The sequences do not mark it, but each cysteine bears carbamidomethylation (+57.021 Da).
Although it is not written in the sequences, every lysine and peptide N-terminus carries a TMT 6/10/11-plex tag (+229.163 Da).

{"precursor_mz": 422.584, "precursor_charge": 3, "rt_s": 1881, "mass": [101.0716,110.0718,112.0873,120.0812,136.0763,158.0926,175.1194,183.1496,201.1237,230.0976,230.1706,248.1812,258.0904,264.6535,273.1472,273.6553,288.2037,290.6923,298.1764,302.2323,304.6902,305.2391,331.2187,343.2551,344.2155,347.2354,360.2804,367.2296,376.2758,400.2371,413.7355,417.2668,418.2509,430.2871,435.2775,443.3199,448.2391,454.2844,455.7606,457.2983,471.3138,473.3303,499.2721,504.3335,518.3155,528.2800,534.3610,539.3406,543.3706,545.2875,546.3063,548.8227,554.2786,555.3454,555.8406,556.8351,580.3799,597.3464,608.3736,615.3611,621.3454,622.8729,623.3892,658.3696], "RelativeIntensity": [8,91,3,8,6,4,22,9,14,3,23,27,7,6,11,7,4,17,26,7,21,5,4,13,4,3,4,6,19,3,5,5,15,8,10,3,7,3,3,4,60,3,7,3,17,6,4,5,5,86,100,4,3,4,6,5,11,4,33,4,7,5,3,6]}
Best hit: LQHLPCLR - near certain, 99%
Modifications: only the fixed ones; Molecular formula: C53[13C]4H97N16[15N]O13S; Explained intensity: 50%; Bond coverage: 7 of 7; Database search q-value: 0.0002; From protein: Microtubule-associated protein 1S (Map1s, P0C5W1); Residues: 438-445; Taxon: Rattus norvegicus; Neutral mass: 1264.730 Da
Marked peaks: 175.12 = y1 | 288.20 = y2 | 448.24 = y3 | 545.29 = y4 | 273.15 = y4++ | 658.37 = y5 | 343.26 = b1 | 471.31 = b2 | 608.37 = b3 | 304.69 = b3++ | 158.09 = y1-NH3 | 454.28 = b2-NH3 | 443.32 = a2 | 580.38 = a3 | 230.10 = internal PC-CO | 258.09 = internal PC | 101.07 = imm(Q) | 110.07 = imm(H) | 112.09 = imm(R-NH3) | 230.17 = tag ion

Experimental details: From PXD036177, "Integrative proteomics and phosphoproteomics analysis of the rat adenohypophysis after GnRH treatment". The analysed material came from Rattus norvegicus. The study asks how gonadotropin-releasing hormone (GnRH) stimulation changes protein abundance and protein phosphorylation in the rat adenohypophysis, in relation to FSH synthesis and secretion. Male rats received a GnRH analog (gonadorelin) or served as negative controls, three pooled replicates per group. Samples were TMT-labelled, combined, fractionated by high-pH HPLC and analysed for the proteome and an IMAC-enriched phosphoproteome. Recorded for this sample: material: adenohypophysis; multiplexed conditions: negative control and GnRH (gonadorelin) treated. The digesting enzyme was trypsin. Fragment spectra were generated by HCD and measured on Q Exactive HF.